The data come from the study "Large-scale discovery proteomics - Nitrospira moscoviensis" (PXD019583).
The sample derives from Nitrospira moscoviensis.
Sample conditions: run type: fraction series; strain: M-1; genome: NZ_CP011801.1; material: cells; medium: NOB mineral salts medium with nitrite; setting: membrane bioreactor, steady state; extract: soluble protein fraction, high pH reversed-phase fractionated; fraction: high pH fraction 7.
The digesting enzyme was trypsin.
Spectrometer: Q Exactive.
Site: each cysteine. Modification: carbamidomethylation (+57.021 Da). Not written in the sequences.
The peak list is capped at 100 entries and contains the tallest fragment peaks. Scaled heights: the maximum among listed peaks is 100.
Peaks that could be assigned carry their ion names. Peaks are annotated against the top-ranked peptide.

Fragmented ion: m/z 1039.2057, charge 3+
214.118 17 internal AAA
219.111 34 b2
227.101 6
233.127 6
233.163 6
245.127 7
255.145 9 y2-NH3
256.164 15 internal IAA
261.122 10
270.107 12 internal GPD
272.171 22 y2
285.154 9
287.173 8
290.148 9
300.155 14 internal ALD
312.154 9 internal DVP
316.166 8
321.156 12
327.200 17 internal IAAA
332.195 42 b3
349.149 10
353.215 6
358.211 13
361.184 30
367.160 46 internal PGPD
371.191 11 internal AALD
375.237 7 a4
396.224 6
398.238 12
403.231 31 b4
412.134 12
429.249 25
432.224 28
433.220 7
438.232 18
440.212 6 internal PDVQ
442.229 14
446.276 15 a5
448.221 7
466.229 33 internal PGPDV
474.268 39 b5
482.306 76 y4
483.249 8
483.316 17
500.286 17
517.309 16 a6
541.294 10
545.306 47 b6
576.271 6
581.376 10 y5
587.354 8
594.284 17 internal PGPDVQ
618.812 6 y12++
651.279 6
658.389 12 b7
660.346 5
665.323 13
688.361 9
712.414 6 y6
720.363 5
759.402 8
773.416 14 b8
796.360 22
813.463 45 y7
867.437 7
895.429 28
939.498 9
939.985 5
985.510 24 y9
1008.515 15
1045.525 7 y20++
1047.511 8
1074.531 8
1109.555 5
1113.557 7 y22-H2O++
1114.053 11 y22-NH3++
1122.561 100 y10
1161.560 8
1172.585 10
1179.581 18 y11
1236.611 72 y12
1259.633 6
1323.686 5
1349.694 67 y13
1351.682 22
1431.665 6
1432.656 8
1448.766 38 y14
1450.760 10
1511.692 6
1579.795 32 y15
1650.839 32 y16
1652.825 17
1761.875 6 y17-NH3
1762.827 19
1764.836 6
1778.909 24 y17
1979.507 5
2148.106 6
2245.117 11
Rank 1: AFIAAALDVPGPDVQAMVLGGHGDTMVPLPR, probability 99%
Modifications: none; Error: -1.3 ppm; Share of listed intensity explained: 62%; Bond coverage: 22 of 30; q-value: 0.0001; Protein: Malate dehydrogenase (mdh, A0A0K2GHM5); Taxon: Nitrospira moscoviensis; Residues the ladder does not order: A1-F2, V9-G11, P12-V14, G23-D24, P28-L29, P30-R31